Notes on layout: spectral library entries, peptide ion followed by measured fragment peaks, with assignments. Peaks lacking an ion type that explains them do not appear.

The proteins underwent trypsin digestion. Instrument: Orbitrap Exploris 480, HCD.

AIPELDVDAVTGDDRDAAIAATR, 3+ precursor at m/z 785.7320
157.1333	685	a2
171.1129	139	int AV
175.1188	110	y1
185.1280	207	b2
199.1073	381	int PE-CO
227.1023	886	int PE
340.1865	213	int IPE
455.2132	275	int PELD
530.2797	189	y10^2
666.8243	118	y13^2
669.3090	102	int PELDVD
716.3660	98	y14^2
724.3566	836	y21^3
751.8803	308	y15^2
809.3932	509	y16^2
858.9309	330	y17^2
916.4413	596	y18^2
972.9835	999	y19^2
1037.5120	351	y20^2
1086.0365	857	y21^2
Estimated confidence: very strong, 99%